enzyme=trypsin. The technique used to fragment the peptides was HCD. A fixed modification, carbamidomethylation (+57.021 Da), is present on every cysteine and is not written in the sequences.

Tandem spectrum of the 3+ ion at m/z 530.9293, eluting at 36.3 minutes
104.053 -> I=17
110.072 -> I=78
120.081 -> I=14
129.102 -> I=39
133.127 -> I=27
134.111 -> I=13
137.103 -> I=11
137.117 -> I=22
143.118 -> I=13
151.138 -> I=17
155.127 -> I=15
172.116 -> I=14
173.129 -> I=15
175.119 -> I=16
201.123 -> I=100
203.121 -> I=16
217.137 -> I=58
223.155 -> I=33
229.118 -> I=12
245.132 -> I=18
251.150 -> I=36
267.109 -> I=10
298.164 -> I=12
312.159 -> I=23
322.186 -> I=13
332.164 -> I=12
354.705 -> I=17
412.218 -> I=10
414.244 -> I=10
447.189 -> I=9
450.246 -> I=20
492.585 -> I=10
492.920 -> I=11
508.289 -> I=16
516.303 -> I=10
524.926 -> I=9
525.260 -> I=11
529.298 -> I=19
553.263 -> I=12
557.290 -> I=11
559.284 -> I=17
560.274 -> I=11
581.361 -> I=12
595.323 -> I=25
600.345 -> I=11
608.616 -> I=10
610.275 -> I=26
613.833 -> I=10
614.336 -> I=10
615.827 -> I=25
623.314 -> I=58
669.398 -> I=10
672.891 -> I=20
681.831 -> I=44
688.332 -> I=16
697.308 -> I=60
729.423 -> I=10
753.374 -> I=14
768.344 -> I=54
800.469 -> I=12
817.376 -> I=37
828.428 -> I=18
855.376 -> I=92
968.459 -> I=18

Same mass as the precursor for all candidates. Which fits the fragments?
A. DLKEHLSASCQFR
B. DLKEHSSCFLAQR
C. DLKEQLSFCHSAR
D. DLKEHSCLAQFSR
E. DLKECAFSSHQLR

Answer: A
The matched b and y ions number 14 for A, 7 for B, 4 for C, 7 for D and 4 for E.

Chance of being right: 0.99
Explained peaks: {"175.119": "y1", "322.186": "y2", "450.246": "y3", "610.275": "y4", "697.308": "y5", "768.344": "y6", "855.376": "y7", "968.459": "y8", "553.263": "y9^2", "681.831": "y11^2", "492.585": "y12^3", "229.118": "b2", "623.314": "b5", "312.159": "b5^2", "412.218": "b7^2", "201.123": "a2", "524.926": "prec-18^3", "223.155": "internal HL-28", "251.150": "internal HL", "267.109": "internal EH", "508.289": "internal LKEH", "110.072": "Imm-H", "120.081": "Imm-F", "492.920": "y12^3 isotope", "525.260": "prec-18^3 isotope"}